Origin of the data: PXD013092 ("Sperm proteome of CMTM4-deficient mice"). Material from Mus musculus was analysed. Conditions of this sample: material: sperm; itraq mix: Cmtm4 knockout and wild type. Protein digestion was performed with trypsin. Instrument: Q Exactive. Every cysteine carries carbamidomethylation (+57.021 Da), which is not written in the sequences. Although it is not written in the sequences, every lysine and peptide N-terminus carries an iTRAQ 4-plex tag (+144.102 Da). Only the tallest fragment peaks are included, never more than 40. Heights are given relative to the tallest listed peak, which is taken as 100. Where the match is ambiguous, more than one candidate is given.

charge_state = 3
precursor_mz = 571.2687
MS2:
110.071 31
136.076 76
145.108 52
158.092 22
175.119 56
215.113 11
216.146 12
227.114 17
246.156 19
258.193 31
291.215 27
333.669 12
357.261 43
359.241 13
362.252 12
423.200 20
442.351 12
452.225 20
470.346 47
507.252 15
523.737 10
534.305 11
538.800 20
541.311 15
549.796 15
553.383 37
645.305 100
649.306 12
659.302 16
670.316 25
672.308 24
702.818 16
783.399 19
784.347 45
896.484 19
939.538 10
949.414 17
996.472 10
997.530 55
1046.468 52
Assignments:
136.08,immonium Y
145.11,cleaved tag
158.09,y1-NH3
175.12,y1
215.11,y2-NH3
333.67,b4++
423.20,b2
452.23,y4
523.74,y10++
645.31,y12++
649.31,b4-NH3
659.30,b11++
672.31,y6
702.82,y13++
949.41,y9
1046.47,y10
Top candidate: YDSRPGGYGYGYGR
Confidence in the match: secure, 99%
Also possible: none found
Modified residues: only the fixed ones
Elemental formula: C74[13C]3H106N21[15N]O23
Backbone bonds with an ion: 8 of 13
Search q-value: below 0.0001
Protein's organism: Mus musculus
Order not shown by the fragments: S3-R4, G6-Y8, G9-Y10, Y12-G13